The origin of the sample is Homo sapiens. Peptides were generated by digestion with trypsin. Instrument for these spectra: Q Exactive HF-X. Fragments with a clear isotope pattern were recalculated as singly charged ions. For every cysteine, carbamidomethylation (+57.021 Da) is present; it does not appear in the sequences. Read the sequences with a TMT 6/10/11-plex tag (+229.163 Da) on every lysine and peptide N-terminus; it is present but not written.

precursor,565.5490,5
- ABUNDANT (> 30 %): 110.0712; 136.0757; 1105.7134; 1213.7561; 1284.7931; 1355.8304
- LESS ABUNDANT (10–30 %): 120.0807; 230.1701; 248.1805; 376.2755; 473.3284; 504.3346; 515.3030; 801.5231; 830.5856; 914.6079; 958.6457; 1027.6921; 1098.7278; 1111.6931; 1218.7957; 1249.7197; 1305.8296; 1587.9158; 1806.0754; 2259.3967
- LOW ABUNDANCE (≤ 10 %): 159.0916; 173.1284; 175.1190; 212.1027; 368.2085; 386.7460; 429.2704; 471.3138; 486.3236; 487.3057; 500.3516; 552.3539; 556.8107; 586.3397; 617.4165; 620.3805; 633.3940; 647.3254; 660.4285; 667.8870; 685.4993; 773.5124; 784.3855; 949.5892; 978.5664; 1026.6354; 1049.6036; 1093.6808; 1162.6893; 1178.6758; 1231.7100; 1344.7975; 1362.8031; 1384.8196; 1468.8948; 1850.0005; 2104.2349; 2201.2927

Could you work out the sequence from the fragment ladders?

The uncharged mass of the precursor at m/z 565.5490 (5+) is 2822.709 Da.

Start at 19.018 (water plus a proton) and follow the y series from the C-terminus:
y1 376.2755: +357.2577 = K(+229.16)
y2 473.3284: +97.0529 = P
y3 830.5856: +357.2572 = K(+229.16)
y4 958.6457: +128.0601 = Q
y5 1105.7134: +147.0677 = F
y6 1218.7957: +113.0823 = L/I
y7 1305.8296: +87.0339 = S
y8 1468.8948: +163.0652 = Y
Interval from the last y ion to the full peptide (MH+): 1354.82 = a gap that this step does not resolve

b ions, from the N-terminus, starting at a proton (1.007):
b? 801.5231: +800.5158 = a gap that this step does not resolve
b? 914.6079: +113.0848 = L/I
b? 1027.6921: +113.0842 = L/I
b? 1098.7278: +71.0357 = A
b? 1213.7561: +115.0283 = D
b? 1284.7931: +71.0370 = A
b? 1355.8304: +71.0373 = A

Reading, N- to C-terminus: <gap 800.5158>LLADAAYSLFQKPK (unresolved stretches are given as masses). I and L are not distinguished.

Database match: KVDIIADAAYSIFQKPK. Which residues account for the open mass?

800.5158: (tmt)-K(tmt)VD, 800.516 by calculation
The whole peptide comes to 2822.708 Da, against 2822.709 measured.

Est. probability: 99%
Explained peaks:
* 120.0807 = immonium F
* 136.0757 = immonium Y
* 230.1701 = intact tag
* 376.2755 = y1
* 471.3138 = y4-NH3 2+
* 473.3284 = y2
* 486.3236 = int. QK
* 633.3940 = int. FQK
* 801.5231 = b3
* 830.5856 = y3
* 914.6079 = b4
* 958.6457 = y4
* 1027.6921 = b5
* 1098.7278 = b6
* 1105.7134 = y5
* 1213.7561 = b7
* 1218.7957 = y6
* 1284.7931 = b8
* 1305.8296 = y7
* 1355.8304 = b9
* 1468.8948 = y8
* 1587.9158 = b11-H2O